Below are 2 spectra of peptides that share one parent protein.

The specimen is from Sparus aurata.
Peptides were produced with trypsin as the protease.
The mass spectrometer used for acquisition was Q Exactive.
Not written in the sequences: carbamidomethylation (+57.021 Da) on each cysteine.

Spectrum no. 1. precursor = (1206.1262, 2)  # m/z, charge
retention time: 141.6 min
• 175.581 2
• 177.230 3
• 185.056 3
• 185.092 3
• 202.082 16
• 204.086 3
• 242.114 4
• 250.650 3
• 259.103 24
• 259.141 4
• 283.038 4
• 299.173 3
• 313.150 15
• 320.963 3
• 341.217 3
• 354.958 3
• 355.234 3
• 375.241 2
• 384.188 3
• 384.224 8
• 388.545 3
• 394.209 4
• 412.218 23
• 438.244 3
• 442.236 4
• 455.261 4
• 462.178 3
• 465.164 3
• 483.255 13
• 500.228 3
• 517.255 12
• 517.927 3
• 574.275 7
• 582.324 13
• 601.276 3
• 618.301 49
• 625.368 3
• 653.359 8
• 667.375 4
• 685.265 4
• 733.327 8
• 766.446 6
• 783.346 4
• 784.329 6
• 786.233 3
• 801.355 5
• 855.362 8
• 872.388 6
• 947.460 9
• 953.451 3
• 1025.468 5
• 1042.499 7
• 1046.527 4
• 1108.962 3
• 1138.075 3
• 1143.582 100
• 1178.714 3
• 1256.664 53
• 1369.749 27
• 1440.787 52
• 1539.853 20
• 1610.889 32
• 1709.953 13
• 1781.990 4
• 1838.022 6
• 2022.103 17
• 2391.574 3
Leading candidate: NSGMPSGAVAVAILPVTLDTPMNR
Posterior probability: 99%
Matched peaks: 1143.582 (y10), 1256.664 (y11), 1440.787 (y13), 618.301 (y5), 1610.889 (y15), 1369.749 (y12), 259.103 (b3), 412.218 (internal-PSGAV), 1539.853 (y14), 2022.103 (y20), 202.082 (b2), 313.150 (internal-PSGA), 1709.953 (y16), 483.255 (internal-PSGAVA), 517.255 (y4), 947.460 (y8), 855.362 (b10-NH3), 733.327 (y6), 1042.499 (b12), 784.329 (b9-NH3), 1838.022 (y18), 872.388 (b10), 801.355 (b9), 1025.468 (b12-NH3), 783.346 (b9-H2O), 685.265 (b8-NH3), 242.114 (internal-PSG), 1046.527 (y9), 500.228 (y4-NH3), 341.217 (internal-AVAV), 185.056 (b2-NH3), 953.451 (b11-H2O), 355.234 (internal-AVAI), 185.092 (internal-PS), 601.276 (y5-NH3), 299.173 (internal-GAVA)

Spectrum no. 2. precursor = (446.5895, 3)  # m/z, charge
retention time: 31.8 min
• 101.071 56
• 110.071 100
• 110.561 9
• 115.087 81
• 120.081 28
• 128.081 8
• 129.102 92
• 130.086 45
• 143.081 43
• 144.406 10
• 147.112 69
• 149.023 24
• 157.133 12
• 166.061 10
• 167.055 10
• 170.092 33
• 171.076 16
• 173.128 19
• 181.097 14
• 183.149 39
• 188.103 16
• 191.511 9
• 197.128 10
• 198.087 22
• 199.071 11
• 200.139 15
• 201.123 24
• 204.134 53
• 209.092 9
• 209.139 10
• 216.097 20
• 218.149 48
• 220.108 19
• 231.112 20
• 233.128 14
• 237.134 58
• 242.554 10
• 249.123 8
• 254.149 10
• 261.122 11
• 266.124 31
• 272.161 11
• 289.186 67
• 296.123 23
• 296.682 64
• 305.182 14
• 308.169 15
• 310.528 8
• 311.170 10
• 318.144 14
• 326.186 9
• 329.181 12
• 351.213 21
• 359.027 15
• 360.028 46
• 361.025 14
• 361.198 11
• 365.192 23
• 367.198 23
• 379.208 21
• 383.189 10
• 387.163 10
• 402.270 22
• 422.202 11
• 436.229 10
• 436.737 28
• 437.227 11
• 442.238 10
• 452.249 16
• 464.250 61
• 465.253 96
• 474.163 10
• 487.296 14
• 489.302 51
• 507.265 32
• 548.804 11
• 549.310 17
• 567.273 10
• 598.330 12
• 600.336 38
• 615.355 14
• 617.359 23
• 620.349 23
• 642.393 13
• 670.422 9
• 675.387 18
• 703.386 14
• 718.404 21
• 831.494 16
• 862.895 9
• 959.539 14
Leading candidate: AAVHQLTQSLAAK
Posterior probability: 99%
Matched peaks: 110.071 (H immonium), 129.102 (y1-H2O), 115.087 (a2), 147.112 (y1), 289.186 (y3), 101.071 (Q immonium), 489.302 (y5), 218.149 (y2), 130.086 (y1-NH3), 143.081 (b2), 600.336 (y6-NH3), 507.265 (b5), 201.123 (y2-NH3), 365.192 (internal-VHQ), 620.349 (b6), 617.359 (y6), 402.270 (y4), 718.404 (y7), 351.213 (a4), 379.208 (b4), 831.494 (y8), 308.169 (internal-AVH), 200.139 (y2-H2O), 703.386 (b7-H2O), 329.181 (internal-QSL), 361.198 (b7++), 548.804 (y10++), 272.161 (y3-NH3), 311.170 (internal-QSL-H2O), 436.229 (internal-AVHQ)

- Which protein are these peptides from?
  Dihydropteridine reductase (QDPR, A0A671W1N9).

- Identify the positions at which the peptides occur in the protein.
  AAVHQLTQSLAAK (167-179), NSGMPSGAVAVAILPVTLDTPMNR (180-203).

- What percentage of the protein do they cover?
  They cover 37 of 255 residues (15%).